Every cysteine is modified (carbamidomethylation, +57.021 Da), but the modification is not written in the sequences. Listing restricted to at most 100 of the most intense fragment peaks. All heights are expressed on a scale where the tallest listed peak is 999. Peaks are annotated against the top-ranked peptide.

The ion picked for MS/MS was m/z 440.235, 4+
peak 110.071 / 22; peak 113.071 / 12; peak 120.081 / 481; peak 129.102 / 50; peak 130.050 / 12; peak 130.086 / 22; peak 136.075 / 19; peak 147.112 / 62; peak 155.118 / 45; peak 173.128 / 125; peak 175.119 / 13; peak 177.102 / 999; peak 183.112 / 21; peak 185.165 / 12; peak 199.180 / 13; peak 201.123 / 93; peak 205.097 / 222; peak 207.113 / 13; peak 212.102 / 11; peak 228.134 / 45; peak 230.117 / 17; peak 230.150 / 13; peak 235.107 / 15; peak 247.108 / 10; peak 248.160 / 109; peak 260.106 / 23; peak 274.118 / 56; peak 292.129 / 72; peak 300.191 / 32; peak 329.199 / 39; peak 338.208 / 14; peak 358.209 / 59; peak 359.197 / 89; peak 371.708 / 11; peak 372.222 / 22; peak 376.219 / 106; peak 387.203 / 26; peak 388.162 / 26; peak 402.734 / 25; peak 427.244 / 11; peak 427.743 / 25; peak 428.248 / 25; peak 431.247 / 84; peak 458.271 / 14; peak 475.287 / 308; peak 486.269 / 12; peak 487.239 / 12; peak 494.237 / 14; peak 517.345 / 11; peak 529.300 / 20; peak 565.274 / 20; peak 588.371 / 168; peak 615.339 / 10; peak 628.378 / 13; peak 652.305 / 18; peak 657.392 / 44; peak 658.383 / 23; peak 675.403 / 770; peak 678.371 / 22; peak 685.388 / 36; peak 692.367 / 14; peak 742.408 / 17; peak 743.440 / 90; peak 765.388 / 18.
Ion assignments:
  147.112 y1 +K
  517.345 y4 +TLR
  743.440 y6 +PE
  372.222 y6++
  260.106 b2 +MQ
  388.162 b3 +Q
  129.102 y1-H2O
  130.086 y1-NH3
  628.378 y5-H2O
  427.244 y7-H2O++
  427.743 y7-NH3++
  428.248 y7-NH3++ 13C
Candidate sequences:
* MQQVEASLQPETLRK | 0.90
PTMs: none; Matched intensity: 8%; Residues whose order the peaks leave open: M1-Q2, V4-Q9, P10-E11, T12-R14
Apparently also in the isolation window: GFSLVQTK (2+, m/z 440.25): b2 205.097, y2 248.160, b3 292.129, y3 376.219, y4 475.287, y5 588.371, y6 675.403

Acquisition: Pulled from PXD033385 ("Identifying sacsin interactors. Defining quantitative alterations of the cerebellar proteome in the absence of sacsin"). The study's record names Homo sapiens and Mus musculus. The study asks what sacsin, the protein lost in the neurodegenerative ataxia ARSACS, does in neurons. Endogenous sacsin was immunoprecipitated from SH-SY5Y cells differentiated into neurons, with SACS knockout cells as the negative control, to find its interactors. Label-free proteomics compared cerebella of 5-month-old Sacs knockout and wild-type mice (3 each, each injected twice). The sample: strain: C57BL/6; material: cerebellum; genotype: wild type; extract: whole tissue lysate (8 M urea); method: Orbitrap Exploris 480. The proteins were cleaved with trypsin. Fragmentation = HCD.